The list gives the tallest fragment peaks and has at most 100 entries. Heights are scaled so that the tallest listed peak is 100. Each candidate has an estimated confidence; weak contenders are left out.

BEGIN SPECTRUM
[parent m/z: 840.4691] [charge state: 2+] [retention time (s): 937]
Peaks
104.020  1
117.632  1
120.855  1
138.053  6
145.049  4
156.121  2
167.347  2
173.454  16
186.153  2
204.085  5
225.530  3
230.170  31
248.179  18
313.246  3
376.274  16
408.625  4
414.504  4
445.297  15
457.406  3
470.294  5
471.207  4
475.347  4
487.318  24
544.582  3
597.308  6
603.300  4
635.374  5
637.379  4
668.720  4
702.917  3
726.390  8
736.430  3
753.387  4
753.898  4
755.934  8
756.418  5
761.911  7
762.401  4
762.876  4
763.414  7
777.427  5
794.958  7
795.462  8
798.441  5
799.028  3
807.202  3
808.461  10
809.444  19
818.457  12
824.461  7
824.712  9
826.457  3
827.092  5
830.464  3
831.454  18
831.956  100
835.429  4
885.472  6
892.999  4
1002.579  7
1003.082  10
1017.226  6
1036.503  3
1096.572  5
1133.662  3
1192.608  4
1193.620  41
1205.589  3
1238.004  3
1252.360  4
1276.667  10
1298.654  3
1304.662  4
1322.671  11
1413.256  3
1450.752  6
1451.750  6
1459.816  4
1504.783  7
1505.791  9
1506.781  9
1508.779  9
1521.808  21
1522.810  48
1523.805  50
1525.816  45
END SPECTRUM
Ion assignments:
m/z 230.17: cleaved tag
m/z 376.27: y1
m/z 470.29: b2-NH3
m/z 475.35: y2
m/z 487.32: b2
m/z 597.31: y8^2+
m/z 603.30: b8^2+
m/z 635.37: y3
m/z 795.46: b5
m/z 798.44: y4
m/z 831.45: parent-H2O^2+
m/z 831.96: parent-NH3^2+
m/z 885.47: y5
m/z 1096.57: y7
m/z 1193.62: y8
m/z 1205.59: b8
m/z 1276.67: a9
m/z 1304.66: b9
Rank 1: [TMT6plex]-TRPPNSYC[Carbamidomethyl]VK[TMT6plex]
ID confidence: 99%
Lower-ranked matches: none in contention
Mass error: +0.4 ppm
Bonds covered: 7 of 9
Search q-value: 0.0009
Order taken from the database: T1-R2, P4-N5

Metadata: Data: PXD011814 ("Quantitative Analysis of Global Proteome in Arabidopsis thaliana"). Organism: Arabidopsis thaliana. The sample: material: seedling. Proteins were subjected to digestion with trypsin. Data were collected with HCD fragmentation on Q Exactive.